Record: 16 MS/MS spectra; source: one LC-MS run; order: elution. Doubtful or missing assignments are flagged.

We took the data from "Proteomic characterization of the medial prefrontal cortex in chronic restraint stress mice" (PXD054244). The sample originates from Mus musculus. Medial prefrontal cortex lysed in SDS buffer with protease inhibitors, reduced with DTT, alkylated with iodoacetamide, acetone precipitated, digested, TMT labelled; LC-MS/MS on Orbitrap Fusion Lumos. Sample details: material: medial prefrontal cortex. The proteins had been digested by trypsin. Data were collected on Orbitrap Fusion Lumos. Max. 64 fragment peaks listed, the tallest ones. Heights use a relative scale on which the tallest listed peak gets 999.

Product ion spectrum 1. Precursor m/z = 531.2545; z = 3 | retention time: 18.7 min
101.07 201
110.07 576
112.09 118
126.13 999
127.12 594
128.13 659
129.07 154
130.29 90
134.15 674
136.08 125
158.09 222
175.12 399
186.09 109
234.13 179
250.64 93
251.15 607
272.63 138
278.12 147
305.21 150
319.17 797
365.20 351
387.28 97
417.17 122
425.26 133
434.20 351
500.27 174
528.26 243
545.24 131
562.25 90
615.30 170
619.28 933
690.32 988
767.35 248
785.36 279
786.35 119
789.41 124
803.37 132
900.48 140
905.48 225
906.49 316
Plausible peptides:
#1 LHNYSSTVAGQN(deam)SGR (very strong, 99%)
Calculated mass: 1590.7386 Da
Labelled peaks: y7 = 690.32 | y6 = 619.28 | y3 = 319.17 | b2 = 251.15 | immonium H = 110.07 | y1 = 175.12 | b3 = 365.20 | y4 = 434.20 | b7-H2O = 785.36 | b4 = 528.26 | y1-NH3 = 158.09 | immonium Q = 101.07 | a4 = 500.27 | b5 = 615.30 | internal-AG = 129.07 | internal-NY = 278.12 | y5-H2O(2+) = 272.63 | b7 = 803.37 | y5-NH3 = 545.24 | immonium Y = 136.08 | y4-NH3 = 417.17 | b7-NH3 = 786.35 | immonium R-NH3 = 112.09 | internal-GQ = 186.09

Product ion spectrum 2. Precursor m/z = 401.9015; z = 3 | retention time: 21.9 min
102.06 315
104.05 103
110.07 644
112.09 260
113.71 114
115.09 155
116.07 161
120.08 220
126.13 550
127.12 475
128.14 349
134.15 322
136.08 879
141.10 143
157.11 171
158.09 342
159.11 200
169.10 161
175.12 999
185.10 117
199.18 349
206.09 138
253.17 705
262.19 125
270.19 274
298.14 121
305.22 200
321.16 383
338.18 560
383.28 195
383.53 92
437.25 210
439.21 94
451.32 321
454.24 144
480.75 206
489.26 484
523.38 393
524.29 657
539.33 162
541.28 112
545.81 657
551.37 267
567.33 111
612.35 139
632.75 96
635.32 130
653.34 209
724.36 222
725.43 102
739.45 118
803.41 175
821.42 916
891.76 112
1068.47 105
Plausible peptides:
#1 LIRPAESVYR (very strong, 99%)
Calculated mass: 1202.6772 Da
Labelled peaks: y1 = 175.12 | y7 = 821.42 | immonium Y = 136.08 | y4 = 524.29 | y9(2+) = 545.81 | y2 = 338.18 | y8(2+) = 489.26 | a5 = 523.38 | y2-NH3 = 321.16 | a2 = 199.18 | y1-NH3 = 158.09 | immonium E = 102.06 | internal-IR = 270.19 | b5 = 551.37 | immonium R-NH3 = 112.09 | y6 = 724.36 | y3 = 437.25 | y8-NH3(2+) = 480.75 | b3 = 383.28 | y7-H2O = 803.41 | y1-H2O = 157.11 | internal-PA = 169.10 | internal-RPAE = 454.24 | internal-PA-CO = 141.10 | y5-H2O = 635.32 | internal-PAE = 298.14

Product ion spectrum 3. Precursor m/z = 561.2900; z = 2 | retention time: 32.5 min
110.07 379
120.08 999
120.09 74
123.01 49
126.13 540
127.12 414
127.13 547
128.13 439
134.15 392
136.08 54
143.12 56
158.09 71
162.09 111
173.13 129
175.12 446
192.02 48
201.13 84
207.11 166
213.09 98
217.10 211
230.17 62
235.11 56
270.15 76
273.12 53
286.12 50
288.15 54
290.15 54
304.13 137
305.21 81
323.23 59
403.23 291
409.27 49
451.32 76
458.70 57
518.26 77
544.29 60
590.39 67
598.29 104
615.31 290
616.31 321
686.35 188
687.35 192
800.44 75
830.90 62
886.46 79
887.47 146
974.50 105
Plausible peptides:
#1 FSSLAPDLDR isolated at M+1 (very strong, 99%)
Calculated mass: 1119.5560 Da
Labelled peaks: immonium F = 120.08 | y1 = 175.12 | y5 iso1 = 616.31 | y3 = 403.23 | y5 = 615.31 | b2-H2O = 217.10 | y6 iso1 = 687.35 | y6 = 686.35 | a2 = 207.11 | y8 iso1 = 887.47 | b3-H2O = 304.13 | y5-NH3 = 598.29 | y8 = 886.46 | y4 = 518.26 | internal-SSL-H2O = 270.15 | y1-NH3 = 158.09 | b2 = 235.11 | internal-SSL = 288.15 | y2-NH3 = 273.12

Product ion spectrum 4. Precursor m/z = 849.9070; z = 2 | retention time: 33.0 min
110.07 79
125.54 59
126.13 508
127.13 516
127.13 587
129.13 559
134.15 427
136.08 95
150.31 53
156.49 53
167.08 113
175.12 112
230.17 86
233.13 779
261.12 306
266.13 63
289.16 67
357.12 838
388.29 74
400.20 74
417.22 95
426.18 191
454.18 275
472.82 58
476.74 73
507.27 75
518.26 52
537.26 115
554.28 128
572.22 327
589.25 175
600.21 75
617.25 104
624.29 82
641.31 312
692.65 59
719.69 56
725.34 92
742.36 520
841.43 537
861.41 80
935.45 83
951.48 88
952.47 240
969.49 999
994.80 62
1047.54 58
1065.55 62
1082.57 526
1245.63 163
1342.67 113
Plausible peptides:
#1 Q(-nh3)MNPYIQVTSHQNR (weak, 60%)
#2 QMN(-nh3)PYIQVTSHQNR (very weak, 15%)
Same sequence; the site is what is uncertain.
Labelled peaks, taking the likeliest candidate: y8 = 969.49 | b3 = 357.12 | internal-PY-CO = 233.13 | y7 = 841.43 | y9 = 1082.57 | y6 = 742.36 | y5 = 641.31 | internal-PY = 261.12 | b4 = 454.18 | y8-NH3 = 952.47 | a4 = 426.18 | a5 = 589.25 | y10 = 1245.63 | y4 = 554.28 | y4-NH3 = 537.26 | y11 = 1342.67 | y1 = 175.12 | b5 = 617.25 | immonium Y = 136.08 | y3 = 417.22 | y6-NH3 = 725.34 | y8-H2O = 951.48 | y5-NH3 = 624.29 | immonium H = 110.07 | b5-NH3 = 600.21 | y3-NH3 = 400.20 | y8-NH3(2+) = 476.74 | y2 = 289.16 | internal-HQ = 266.13 | y9-NH3 = 1065.55

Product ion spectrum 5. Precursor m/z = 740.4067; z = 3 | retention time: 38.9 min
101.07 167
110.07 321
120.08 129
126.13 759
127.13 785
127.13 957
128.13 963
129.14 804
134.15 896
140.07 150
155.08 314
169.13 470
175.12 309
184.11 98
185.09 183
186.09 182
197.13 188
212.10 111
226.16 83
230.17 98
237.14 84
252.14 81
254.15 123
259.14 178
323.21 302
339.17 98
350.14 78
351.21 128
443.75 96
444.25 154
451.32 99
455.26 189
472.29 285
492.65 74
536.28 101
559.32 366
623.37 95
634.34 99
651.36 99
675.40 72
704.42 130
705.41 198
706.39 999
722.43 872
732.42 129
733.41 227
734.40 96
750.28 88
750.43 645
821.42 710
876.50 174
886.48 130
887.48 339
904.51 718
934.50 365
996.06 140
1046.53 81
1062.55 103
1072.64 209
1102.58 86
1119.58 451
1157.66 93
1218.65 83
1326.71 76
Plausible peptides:
#1 QTPRPAVPGPVGQLDFSPVTR (very strong, 99%)
Calculated mass: 2218.1859 Da
Labelled peaks: y6 = 706.39 | a7 = 722.43 | b9 = 904.51 | y7 = 821.42 | b7 = 750.43 | y10 = 1119.58 | y5 = 559.32 | y8 = 934.50 | b9-NH3 = 887.48 | y1 = 175.12 | y4 = 472.29 | b7-NH3 = 733.41 | y4-NH3 = 455.26 | y2-NH3 = 259.14 | a1 = 101.07 | b9-H2O = 886.48 | immonium F = 120.08 | b7-H2O = 732.42 | internal-VPGP = 351.21 | internal-VPG = 254.15 | b2-H2O = 212.10 | y9 = 1062.55 | internal-PGPVGQ = 536.28 | b6-NH3 = 634.34 | b6 = 651.36 | prec-H2O(3+) = 734.40 | b9-H2O(2+) = 443.75 | a6 = 623.37 | b12 = 1157.66 | y11 = 1218.65 | internal-PGP = 252.14 | internal-DFS = 350.14

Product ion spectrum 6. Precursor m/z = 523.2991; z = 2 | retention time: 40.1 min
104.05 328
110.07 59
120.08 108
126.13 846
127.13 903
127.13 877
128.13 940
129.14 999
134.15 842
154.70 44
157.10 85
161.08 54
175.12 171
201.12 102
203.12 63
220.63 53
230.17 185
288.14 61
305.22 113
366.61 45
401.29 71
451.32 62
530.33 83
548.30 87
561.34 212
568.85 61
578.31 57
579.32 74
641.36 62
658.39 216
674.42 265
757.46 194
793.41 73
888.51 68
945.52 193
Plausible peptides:
#1 VGMVQELLR isolated at M+1 (very strong, 99%)
Calculated mass: 1043.5798 Da
Labelled peaks: immonium M = 104.05 | y5 = 658.39 | y6 = 757.46 | y8 = 945.52 | y1 = 175.12 | b2 = 157.10 | y4 = 530.33 | y3 = 401.29 | y7 = 888.51 | y5-NH3 = 641.36 | b3 = 288.14

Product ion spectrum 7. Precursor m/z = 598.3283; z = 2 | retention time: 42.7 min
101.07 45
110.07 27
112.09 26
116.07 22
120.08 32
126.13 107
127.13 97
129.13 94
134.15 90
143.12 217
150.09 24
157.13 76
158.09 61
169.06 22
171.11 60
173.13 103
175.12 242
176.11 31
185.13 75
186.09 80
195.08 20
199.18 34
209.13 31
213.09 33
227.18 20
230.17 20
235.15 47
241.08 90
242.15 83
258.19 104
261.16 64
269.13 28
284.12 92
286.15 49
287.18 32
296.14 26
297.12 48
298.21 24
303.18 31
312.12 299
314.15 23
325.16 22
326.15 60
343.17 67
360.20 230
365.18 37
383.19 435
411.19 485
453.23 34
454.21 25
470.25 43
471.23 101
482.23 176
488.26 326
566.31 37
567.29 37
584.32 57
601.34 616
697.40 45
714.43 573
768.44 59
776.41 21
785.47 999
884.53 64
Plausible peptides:
#1 Q(-nh3)EAVALLQGQR (moderate, 70%)
Labelled peaks: y7 = 785.47 | y5 = 601.34 | y6 = 714.43 | b4 = 411.19 | a4 = 383.19 | y4 = 488.26 | b3 = 312.12 | y1 = 175.12 | y3 = 360.20 | internal-AV-CO = 143.12 | b5 = 482.23 | y4-NH3 = 471.23 | a3 = 284.12 | b2 = 241.08 | internal-LQ = 242.15 | internal-QG = 186.09 | internal-AL-CO = 157.13 | internal-AL = 185.13 | y3-NH3 = 343.17 | y8 = 884.53 | y1-NH3 = 158.09 | internal-AV = 171.11 | y7-NH3 = 768.44 | y5-NH3 = 584.32 | y2-NH3 = 286.15 | immonium Q = 101.07 | y6-NH3 = 697.40 | y4-H2O = 470.25 | internal-LL-CO = 199.18 | a2 = 213.09 | y2 = 303.18 | immonium R-NH3 = 112.09 | internal-ALL = 298.21 | internal-QGQ = 314.15 | internal-LL = 227.18

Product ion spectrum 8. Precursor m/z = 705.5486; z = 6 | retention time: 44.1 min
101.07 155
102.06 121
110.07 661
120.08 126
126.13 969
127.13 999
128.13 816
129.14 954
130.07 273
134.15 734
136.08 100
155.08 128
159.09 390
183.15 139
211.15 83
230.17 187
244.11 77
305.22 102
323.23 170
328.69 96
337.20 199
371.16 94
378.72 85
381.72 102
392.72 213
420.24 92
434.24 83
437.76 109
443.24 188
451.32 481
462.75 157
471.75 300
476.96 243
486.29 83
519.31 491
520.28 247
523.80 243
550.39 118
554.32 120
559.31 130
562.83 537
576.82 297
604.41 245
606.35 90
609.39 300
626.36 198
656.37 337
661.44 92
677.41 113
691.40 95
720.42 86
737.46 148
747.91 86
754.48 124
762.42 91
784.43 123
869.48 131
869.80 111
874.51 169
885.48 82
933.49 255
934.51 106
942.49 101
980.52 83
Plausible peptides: unknown

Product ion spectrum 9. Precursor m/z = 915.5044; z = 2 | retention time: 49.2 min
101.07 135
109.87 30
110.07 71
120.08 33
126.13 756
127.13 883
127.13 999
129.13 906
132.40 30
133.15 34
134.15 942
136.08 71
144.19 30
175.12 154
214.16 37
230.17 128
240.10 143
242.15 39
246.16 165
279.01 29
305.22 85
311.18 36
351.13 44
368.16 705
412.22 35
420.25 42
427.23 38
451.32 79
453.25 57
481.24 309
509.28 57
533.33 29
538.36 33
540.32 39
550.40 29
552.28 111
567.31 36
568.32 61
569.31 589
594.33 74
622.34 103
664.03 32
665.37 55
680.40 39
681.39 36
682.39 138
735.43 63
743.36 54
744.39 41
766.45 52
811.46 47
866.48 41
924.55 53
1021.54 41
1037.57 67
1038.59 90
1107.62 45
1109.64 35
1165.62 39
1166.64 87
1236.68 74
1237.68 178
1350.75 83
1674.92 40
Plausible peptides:
#1 QQQ(-nh3)LLAQNLQLPPEAR (very weak, 25%)
#2 Q(-nh3)QQLLAQNLQLPPEAR (very weak, 25%)
#3 QQ(-nh3)QLLAQNLQLPPEAR (very weak, 25%)
Same sequence; the site is what is uncertain.
Labelled peaks, taking the likeliest candidate: b3 = 368.16 | y5 = 569.31 | b4 = 481.24 | y2 = 246.16 | y1 = 175.12 | b2-NH3 = 240.10 | y6 = 682.39 | a1 = 101.07 | y5-NH3 = 552.28 | y11 = 1236.68 | b5 = 594.33 | y9 = 1037.57 | a4 = 453.25 | b6 = 665.37 | b3-NH3 = 351.13

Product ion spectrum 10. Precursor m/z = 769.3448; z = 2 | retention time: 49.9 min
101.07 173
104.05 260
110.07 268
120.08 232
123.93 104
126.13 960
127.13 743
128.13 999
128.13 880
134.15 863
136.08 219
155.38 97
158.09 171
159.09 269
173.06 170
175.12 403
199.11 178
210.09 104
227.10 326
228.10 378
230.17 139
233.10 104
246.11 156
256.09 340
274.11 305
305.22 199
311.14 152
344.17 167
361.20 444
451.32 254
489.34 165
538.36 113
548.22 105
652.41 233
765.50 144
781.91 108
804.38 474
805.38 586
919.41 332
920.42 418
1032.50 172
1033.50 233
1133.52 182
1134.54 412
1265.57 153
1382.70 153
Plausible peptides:
#1 DGTMTIDWQEWR (very strong, 99%)
Calculated mass: 1536.6667 Da
Labelled peaks: y5 = 804.38 | y2 = 361.20 | y1 = 175.12 | b3-H2O = 256.09 | y6 = 919.41 | b3 = 274.11 | immonium W = 159.09 | immonium M = 104.05 | immonium Q = 101.07 | y7 = 1032.50 | y1-NH3 = 158.09 | b2 = 173.06 | y2-NH3 = 344.17 | a3 = 246.11

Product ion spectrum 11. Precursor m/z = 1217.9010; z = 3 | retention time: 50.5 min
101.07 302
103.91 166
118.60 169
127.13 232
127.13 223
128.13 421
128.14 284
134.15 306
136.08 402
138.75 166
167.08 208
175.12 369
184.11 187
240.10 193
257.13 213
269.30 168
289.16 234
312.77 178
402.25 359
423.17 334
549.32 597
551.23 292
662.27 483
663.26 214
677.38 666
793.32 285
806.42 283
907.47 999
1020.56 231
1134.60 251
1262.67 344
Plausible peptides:
#1 QMYQQMLLEGGVNQEDGPDQQQNLTEQFLNR (strong, 90%)
Calculated mass: 3650.6730 Da
Labelled peaks: y7 = 907.47 | y5 = 677.38 | y4 = 549.32 | b5-NH3 = 662.27 | immonium Y = 136.08 | y1 = 175.12 | y3 = 402.25 | y10 = 1262.67 | b3 = 423.17 | a1 = 101.07 | b4 = 551.23 | b6-NH3 = 793.32 | y6 = 806.42 | y9 = 1134.60 | y2 = 289.16 | y8 = 1020.56 | internal-QQ = 257.13

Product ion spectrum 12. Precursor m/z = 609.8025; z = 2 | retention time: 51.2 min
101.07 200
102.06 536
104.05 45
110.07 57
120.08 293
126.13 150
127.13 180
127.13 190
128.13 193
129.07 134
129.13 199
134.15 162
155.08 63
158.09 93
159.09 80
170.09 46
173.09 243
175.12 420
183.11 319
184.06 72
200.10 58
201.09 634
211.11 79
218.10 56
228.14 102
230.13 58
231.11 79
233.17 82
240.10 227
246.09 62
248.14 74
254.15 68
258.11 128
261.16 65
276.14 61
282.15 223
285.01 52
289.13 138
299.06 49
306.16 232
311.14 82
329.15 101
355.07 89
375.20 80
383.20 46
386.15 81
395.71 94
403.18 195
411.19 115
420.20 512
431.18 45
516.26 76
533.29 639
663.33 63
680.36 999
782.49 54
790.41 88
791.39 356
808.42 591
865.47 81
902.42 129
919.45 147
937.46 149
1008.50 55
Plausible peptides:
#1 Q(-nh3)VAEQFLNMR (moderate, 70%)
Labelled peaks: y5 = 680.36 | y4 = 533.29 | internal-AE = 201.09 | y6 = 808.42 | immonium E = 102.06 | y3 = 420.20 | y1 = 175.12 | y6-NH3 = 791.39 | a2 = 183.11 | immonium F = 120.08 | internal-AE-CO = 173.09 | y2 = 306.16 | internal-EQ-H2O = 240.10 | b3 = 282.15 | immonium Q = 101.07 | y3-NH3 = 403.18 | y7 = 937.46 | y7-H2O = 919.45 | y2-NH3 = 289.13 | internal-EQ = 258.11 | b4 = 411.19 | internal-LN = 228.14 | internal-AEQ = 329.15 | y1-NH3 = 158.09 | internal-AEQ-H2O = 311.14 | internal-FL-CO = 233.17 | internal-FLN = 375.20 | b2 = 211.11 | y4-NH3 = 516.26 | internal-QF-CO = 248.14 | a3 = 254.15 | internal-FL = 261.16 | y5-NH3 = 663.33 | internal-NM = 246.09 | internal-QF = 276.14 | internal-NM-CO = 218.10 | y8 = 1008.50 | a4 = 383.20 | immonium M = 104.05

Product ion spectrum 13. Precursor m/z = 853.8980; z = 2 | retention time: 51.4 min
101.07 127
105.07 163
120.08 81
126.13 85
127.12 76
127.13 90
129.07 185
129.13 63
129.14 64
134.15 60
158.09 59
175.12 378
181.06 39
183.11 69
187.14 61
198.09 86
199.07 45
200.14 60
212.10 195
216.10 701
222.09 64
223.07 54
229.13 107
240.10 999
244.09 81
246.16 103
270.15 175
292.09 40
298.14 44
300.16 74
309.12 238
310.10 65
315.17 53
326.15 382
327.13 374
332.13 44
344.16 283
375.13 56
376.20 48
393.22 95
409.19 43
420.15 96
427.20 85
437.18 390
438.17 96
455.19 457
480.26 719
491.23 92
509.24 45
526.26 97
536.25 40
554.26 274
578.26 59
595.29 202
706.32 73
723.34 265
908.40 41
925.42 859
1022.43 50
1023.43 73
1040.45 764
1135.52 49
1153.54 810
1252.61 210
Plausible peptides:
#1 QQ(-nh3)SQVLDAMQDSFAR (weak, 60%)
#2 Q(-nh3)QSQVLDAMQDSFAR (very weak, 15%)
Same sequence; the site is what is uncertain.
Labelled peaks, taking the likeliest candidate: b2 = 240.10 | y8 = 925.42 | y10 = 1153.54 | y9 = 1040.45 | y4 = 480.26 | internal-SQ = 216.10 | b4 = 455.19 | b4-H2O = 437.18 | y1 = 175.12 | b3 = 327.13 | b5 = 554.26 | y6 = 723.34 | b3-H2O = 309.12 | y11 = 1252.61 | y5 = 595.29 | a2 = 212.10 | a1 = 101.07 | y2-NH3 = 229.13 | y2 = 246.16 | a5 = 526.26 | y3 = 393.22 | internal-SQ-H2O = 198.09 | a4 = 427.20 | immonium F = 120.08 | internal-QD = 244.09 | internal-LDA = 300.16 | y9-NH3 = 1023.43 | y6-NH3 = 706.32 | b3-NH3 = 310.10 | b2-H2O = 222.09 | y5-NH3 = 578.26 | y1-NH3 = 158.09 | internal-MQD = 375.13 | b2-NH3 = 223.07 | internal-SQV = 315.17 | y10-H2O = 1135.52 | y3-NH3 = 376.20 | internal-Q(-nh3)S = 199.07 | y8-NH3 = 908.40 | b5-H2O = 536.25 | internal-Q(-nh3)S-H2O = 181.06

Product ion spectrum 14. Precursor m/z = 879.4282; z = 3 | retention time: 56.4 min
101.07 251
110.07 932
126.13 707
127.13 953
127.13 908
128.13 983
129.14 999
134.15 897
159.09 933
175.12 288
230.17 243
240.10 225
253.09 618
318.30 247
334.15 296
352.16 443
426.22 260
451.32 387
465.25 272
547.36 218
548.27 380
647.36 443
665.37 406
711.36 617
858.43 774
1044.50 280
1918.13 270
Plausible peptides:
#1 HDVITVLEQQENWWFGEVHGGR (strong, 90%)
Calculated mass: 2635.2568 Da
Labelled peaks: immonium W = 159.09 | immonium H = 110.07 | y8 = 858.43 | b2 = 253.09 | y7 = 711.36 | b3 = 352.16 | b6-H2O = 647.36 | b6 = 665.37 | b3-H2O = 334.15 | y1 = 175.12 | y9 = 1044.50 | b4 = 465.25 | y4 = 426.22 | immonium Q = 101.07

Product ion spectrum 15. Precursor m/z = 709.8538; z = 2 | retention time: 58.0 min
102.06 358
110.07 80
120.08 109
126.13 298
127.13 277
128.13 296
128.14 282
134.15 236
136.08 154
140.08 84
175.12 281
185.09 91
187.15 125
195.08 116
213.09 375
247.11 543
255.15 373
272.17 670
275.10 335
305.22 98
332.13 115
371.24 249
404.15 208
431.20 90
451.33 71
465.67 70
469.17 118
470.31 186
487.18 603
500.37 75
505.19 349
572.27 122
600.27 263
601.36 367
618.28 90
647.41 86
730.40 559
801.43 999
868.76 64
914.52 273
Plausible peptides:
#1 Q(-nh3)YETLAEMVVPR (moderate, 70%)
Labelled peaks: y7 = 801.43 | y2 = 272.17 | b4-H2O = 487.18 | y6 = 730.40 | a2 = 247.11 | y2-NH3 = 255.15 | y5 = 601.36 | immonium E = 102.06 | b4 = 505.19 | b2 = 275.10 | y1 = 175.12 | y8 = 914.52 | b5-H2O = 600.27 | y3 = 371.24 | b3 = 404.15 | y4 = 470.31 | immonium Y = 136.08 | internal-AEM = 332.13 | b5 = 618.28 | internal-AEMV = 431.20

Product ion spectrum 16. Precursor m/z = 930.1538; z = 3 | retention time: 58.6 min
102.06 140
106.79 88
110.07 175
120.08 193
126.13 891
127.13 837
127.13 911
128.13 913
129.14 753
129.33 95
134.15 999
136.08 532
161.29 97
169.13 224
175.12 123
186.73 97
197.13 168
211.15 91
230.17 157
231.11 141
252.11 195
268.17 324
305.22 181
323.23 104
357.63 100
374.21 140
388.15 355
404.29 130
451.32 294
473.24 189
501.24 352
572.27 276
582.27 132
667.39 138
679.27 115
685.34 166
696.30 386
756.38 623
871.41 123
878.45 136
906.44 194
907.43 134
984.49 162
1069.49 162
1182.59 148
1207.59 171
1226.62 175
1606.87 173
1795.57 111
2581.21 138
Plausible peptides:
#1 NHDTLDPIYLPVALELLDAPEHFR (strong, 90%)
Calculated mass: 2787.4232 Da
Labelled peaks: y6 = 756.38 | immonium Y = 136.08 | b6 = 696.30 | internal-PVA = 268.17 | b2 = 252.11 | b8 = 906.44 | immonium F = 120.08 | immonium H = 110.07 | y10 = 1226.62 | y14 = 1606.87 | y5 = 685.34 | y8 = 984.49 | b9 = 1069.49 | b10 = 1182.59 | immonium E = 102.06 | internal-PIY = 374.21 | y7 = 871.41 | y1 = 175.12 | b6-NH3 = 679.27